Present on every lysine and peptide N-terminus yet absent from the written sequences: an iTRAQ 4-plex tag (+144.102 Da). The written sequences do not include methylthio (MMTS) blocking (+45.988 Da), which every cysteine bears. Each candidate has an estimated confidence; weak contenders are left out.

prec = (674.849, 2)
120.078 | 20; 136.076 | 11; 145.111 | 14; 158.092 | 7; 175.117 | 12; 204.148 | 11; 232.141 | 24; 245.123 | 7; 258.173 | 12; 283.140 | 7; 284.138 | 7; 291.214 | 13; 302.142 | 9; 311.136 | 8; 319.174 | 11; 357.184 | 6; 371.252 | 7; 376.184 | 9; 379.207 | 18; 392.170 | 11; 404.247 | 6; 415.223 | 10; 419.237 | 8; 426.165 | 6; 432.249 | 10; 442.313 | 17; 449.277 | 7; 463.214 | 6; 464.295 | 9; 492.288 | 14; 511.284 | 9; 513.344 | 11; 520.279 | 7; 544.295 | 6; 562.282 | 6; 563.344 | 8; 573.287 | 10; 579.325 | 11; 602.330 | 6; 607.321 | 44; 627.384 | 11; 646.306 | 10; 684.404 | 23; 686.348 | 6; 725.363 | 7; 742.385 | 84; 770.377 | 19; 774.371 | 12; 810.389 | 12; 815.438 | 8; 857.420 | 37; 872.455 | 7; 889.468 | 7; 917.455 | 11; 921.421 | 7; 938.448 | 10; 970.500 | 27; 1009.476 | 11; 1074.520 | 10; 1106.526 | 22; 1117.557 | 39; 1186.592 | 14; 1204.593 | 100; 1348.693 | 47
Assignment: SFLDYFLGSR
How sure: 99%
Alternative assignments: none
Elemental formula: C61[13C]3H93N14[15N]O17 | Share of listed intensity explained: 53% | Source protein: Cell division topological specificity factor (minE, B5EJ75) | Protein positions: 2-11 | Taxon: Acidithiobacillus ferrooxidans | Stretches of unproven order: G8-S9
Interpreted peaks:
  120.078 imm F
  136.076 imm Y
  158.092 y1-NH3
  175.117 y1
  204.148 a1
  232.141 b1
  245.123 y2-NH3
  302.142 y3-NH3
  311.136 internal YF
  319.174 y3
  376.184 internal FLD
  379.207 b2
  415.223 y4-NH3
  426.165 internal DYF
  432.249 y4
  464.295 a3
  492.288 b3
  579.325 y5
  607.321 b4
  725.363 y6-NH3
  742.385 y6
  770.377 b5
  857.420 y7
  917.455 b6
  970.500 y8
  1117.557 y9
  1348.693 precursor

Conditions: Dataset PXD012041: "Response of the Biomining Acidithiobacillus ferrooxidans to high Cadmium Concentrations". Organism: Acidithiobacillus ferrooxidans ATCC 53993. Conditions of this sample: strain: ATCC 53993; material: cells; itraq mix: control (114), adapted to 100 mM CdSO4 (115), 60 min shock in 75 mM CdSO4 (116). Digestion: trypsin. Mass spectrometer used: TripleTOF 5600.